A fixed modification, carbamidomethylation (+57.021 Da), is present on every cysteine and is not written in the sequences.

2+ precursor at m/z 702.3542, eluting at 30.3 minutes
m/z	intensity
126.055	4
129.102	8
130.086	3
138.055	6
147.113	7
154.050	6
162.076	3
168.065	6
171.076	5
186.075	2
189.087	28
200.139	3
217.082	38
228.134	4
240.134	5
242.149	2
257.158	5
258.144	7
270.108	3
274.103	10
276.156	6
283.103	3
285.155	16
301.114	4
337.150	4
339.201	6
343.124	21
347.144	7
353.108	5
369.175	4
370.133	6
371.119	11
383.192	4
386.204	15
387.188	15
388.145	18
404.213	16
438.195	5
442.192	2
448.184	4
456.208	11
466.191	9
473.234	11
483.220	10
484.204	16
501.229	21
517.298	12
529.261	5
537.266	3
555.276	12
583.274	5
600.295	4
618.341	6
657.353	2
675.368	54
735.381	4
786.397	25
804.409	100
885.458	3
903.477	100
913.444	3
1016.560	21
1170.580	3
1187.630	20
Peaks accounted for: y1 +K = 147.113, y2 +E = 276.156, y3 +Q = 404.213, y4 +I = 517.298, y5 +T = 618.341, y6 +G = 675.368, y7 +E = 804.409, y8 +V = 903.477, y9 +L = 1016.560, y11 +GN = 1187.630, b2 +SE = 217.082, b3 +G = 274.103, b4 +N = 388.145, b5 +L = 501.229, b6 +V = 600.295, y1-H2O = 129.102, y1-NH3 = 130.086, y2-H2O = 258.144, y3-H2O = 386.204, y3-NH3 = 387.188, y6-H2O = 657.353, y7-H2O = 786.397, y8-H2O = 885.458, b4-H2O = 370.133, b4-NH3 = 371.119, b5-H2O = 483.220, b5-NH3 = 484.204, b6-NH3 = 583.274, a2 = 189.087, a5 = 473.234, NL-CO internal = 200.139, NL internal = 228.134, IQ internal = 242.149, EGN-H2O internal = 283.103, GNL internal = 285.155, EGN internal = 301.114
Proposed peptides:
1. SEGNLVEGTIQEK | 99%
Molecular formula: C58H98N16O24; Theoretical neutral mass: 1402.6940 Da; Error: -0.1 ppm; Intensity explained: 80%; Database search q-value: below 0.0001; From protein: Uncharacterized protein (SMACR_08484, A0A8S9A3U1); Protein positions: 76-88; Taxon: Sordaria macrospora

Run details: The sample is from Sordaria macrospora. Sample details: strain: R19027 (wild type); genotype: wild type; genome: PRJNA391581; material: mycelium; time: 7 days; medium: BMM liquid medium; method: trypsin digestion, pH 8. The proteins were cleaved with trypsin.